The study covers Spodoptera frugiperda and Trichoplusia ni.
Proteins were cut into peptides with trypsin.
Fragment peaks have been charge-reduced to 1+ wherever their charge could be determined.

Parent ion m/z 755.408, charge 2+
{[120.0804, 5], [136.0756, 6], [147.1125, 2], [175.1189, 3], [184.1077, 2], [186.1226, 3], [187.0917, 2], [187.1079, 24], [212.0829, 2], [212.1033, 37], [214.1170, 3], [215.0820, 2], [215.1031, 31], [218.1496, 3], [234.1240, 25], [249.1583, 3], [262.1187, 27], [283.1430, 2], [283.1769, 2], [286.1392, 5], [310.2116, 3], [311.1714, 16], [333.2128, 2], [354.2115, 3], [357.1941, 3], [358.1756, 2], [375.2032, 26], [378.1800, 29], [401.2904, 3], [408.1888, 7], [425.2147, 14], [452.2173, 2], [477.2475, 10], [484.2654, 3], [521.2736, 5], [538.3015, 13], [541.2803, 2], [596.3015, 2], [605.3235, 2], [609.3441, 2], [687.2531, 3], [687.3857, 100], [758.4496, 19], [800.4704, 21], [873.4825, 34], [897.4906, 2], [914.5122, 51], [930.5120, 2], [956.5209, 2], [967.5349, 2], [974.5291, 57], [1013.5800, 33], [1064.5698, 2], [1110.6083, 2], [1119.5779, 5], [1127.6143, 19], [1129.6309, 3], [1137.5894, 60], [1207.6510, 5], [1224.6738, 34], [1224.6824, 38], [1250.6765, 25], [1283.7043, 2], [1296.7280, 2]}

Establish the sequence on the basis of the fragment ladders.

Precursor: m/z 755.408; charge: 2+; neutral mass: 1508.801 Da.

y ions: C-terminus first, starting mass water plus a proton (19.018):
y1 147.1125: +128.0947 = K
y2 218.1496: +71.0371 = A
y3 378.1800: +160.0304 = C(+57.02)
y4 477.2475: +99.0675 = V
y6 687.3857: +210.1382 = a gap, perhaps L/I + P
y7 800.4704: +113.0847 = L/I
y8 914.5122: +114.0418 = N
y9 1013.5800: +99.0678 = V
y10 1127.6143: +114.0343 = N
y11 1224.6738: +97.0595 = P
MH+ exceeds the last y ion by 285.13, corresponding to a gap, perhaps E + R, or V + W

Take a proton (1.007) as the start and read the b series from the N-terminus:
b2 215.1031: +214.0958 = a gap, perhaps D + V
b3 286.1392: +71.0361 = A
b? 596.3015: +310.1623 = an open gap

Partial sequence: <214.0958>APNVNL<210.1382>VC(cam)AK. Each L may be isoleucine.

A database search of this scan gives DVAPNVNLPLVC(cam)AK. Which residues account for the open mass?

DV weighs 214.095, for the gap of 214.0958.
PL weighs 210.137, for the gap of 210.1382.
Whole peptide: calculated 1508.802 Da, measured 1508.801.

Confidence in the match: 99%
Ions assigned: [(147.1125, "y1"), (184.1077, "internal-PN-CO"), (186.1226, "internal-NV-CO"), (187.1079, "a2"), (212.1033, "internal-PN"), (214.1170, "internal-NV"), (215.1031, "b2"), (218.1496, "y2"), (286.1392, "b3"), (310.2116, "internal-PLV"), (311.1714, "internal-PNV"), (378.1800, "y3"), (425.2147, "internal-PNVN"), (477.2475, "y4"), (538.3015, "internal-PNVNL"), (541.2803, "internal-PLVC(cam)A"), (596.3015, "b6"), (687.3857, "y6"), (800.4704, "y7"), (897.4906, "y8-NH3"), (914.5122, "y8"), (1013.5800, "y9"), (1127.6143, "y10"), (1207.6510, "y11-NH3"), (1224.6738, "y11")]